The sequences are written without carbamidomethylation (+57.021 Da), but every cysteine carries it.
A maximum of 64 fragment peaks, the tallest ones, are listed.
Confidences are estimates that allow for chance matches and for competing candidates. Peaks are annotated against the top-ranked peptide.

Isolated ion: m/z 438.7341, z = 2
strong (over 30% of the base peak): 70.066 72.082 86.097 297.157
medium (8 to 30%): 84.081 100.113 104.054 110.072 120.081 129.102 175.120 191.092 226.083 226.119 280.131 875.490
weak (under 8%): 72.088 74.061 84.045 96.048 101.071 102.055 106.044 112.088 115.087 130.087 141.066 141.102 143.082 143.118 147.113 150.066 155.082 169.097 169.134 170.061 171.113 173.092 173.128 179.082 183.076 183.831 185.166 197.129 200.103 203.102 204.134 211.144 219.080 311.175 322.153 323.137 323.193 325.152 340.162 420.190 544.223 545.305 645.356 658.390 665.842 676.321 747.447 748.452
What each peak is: 175.12 (y1), 545.31 (y4), 658.39 (y5), 219.08 (b2), 84.05 (E-H2O immonium), 86.10 (L/I immonium), 101.07 (Q immonium), 102.06 (E immonium), 104.05 (M immonium), 112.09 (R-NH3 immonium)
Best candidate: SMLEQIR
Posterior probability: 75%
Next best: something unlisted [25%]
Neutral mass: 875.454 Da

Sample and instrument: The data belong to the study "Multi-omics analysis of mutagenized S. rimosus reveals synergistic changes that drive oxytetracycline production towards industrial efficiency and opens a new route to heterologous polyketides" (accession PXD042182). Sampled organism(s): Streptomyces rimosus subsp. rimosus. Sample conditions: material: cells. Proteolytic enzyme: trypsin. Note that the instrument was Q Exactive HF. Note that fragments of known charge are reported as if singly charged.